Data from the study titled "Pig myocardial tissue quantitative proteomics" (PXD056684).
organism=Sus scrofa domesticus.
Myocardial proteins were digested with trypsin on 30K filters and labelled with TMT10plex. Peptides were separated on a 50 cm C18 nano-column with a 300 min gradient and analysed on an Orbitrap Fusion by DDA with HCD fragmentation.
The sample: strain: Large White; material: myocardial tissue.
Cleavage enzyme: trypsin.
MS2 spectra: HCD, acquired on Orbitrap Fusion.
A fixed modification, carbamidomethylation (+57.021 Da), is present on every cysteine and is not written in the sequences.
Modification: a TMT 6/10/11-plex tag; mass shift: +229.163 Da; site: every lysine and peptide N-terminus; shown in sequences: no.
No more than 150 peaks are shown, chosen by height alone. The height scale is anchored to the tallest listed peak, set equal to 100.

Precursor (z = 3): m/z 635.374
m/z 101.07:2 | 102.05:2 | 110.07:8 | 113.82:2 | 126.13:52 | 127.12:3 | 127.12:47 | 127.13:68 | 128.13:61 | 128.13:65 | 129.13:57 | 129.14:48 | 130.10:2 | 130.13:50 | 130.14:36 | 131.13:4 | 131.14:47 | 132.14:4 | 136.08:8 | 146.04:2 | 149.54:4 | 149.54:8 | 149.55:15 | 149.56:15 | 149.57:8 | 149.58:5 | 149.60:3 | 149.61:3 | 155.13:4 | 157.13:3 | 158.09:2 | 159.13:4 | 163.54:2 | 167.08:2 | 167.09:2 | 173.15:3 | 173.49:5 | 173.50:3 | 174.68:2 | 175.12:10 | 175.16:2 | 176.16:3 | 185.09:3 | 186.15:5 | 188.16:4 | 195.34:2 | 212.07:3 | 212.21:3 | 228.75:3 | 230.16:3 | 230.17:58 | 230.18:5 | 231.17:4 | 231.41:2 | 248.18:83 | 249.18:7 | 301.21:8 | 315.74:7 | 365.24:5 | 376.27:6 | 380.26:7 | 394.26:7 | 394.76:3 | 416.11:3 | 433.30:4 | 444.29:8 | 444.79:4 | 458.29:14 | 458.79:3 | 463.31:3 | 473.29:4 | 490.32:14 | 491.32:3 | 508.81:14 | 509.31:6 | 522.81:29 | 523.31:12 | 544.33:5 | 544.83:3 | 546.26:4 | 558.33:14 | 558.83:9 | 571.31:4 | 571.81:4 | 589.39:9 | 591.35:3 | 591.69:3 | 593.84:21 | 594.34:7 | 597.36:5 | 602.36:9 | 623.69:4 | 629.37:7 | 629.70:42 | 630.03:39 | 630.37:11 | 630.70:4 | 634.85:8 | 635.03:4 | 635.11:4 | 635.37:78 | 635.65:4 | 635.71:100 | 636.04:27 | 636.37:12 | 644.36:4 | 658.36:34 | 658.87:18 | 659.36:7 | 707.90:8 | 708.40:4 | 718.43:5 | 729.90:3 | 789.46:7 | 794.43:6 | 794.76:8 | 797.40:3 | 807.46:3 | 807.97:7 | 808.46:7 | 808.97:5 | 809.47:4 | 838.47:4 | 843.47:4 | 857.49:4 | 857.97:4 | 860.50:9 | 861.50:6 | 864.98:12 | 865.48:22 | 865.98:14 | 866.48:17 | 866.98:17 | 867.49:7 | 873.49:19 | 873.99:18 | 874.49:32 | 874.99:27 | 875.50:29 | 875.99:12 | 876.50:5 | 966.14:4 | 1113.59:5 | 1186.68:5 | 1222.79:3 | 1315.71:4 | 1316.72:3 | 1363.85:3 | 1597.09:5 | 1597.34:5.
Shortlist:
* AKEQEAAEVKN - 0.99
Modifications: only the fixed ones; Chemical formula: C74[13C]12H145N18[15N]3O26; Calculated mass: 1903.0983 Da; Intensity explained: 63%; Neutral mass: 1903.100 Da
Peak identities:
- immonium Q, 101.07
- immonium E, 102.05
- tag reporter, 126.13
- tag reporter, 127.12
- tag reporter, 127.12
- tag reporter, 127.13
- tag reporter, 128.13
- tag reporter, 128.13
- tag reporter, 129.13
- tag reporter, 129.14
- tag reporter, 130.13
- tag reporter, 130.14
- tag reporter, 131.13
- tag reporter, 131.14
- tag reporter iso1, 132.14
- intact tag, 230.17
- intact tag iso1, 231.17
- b1, 301.21
- b3^2+, 394.26
- b3^2+ iso1, 394.76
- b4^2+, 458.29
- b4^2+ iso1, 458.79
- y2-NH3, 473.29
- y2, 490.32
- y2 iso1, 491.32
- b5^2+, 522.81
- b5^2+ iso1, 523.31
- b6^2+, 558.33
- b6^2+ iso1, 558.83
- y3, 589.39
- b7^2+, 593.84
- b7^2+ iso1, 594.34
- precursor-H2O^3+, 629.37
- precursor-NH3^3+, 629.70
- precursor-NH3^3+ iso1, 630.03
- precursor-NH3^3+ iso2, 630.37
- precursor-NH3^3+ iso3, 630.70
- precursor^3+, 635.37
- precursor^3+ iso1, 635.71
- precursor^3+ iso2, 636.04
- precursor^3+ iso3, 636.37
- b8^2+, 658.36
- b8^2+ iso1, 658.87
- b8^2+ iso2, 659.36
- b9^2+, 707.90
- b9^2+ iso1, 708.40
- y4, 718.43
- y5, 789.46
- y6-NH3, 843.47
- y6, 860.50
- y6 iso1, 861.50
- b7, 1186.68
- b8, 1315.71
- b8 iso1, 1316.72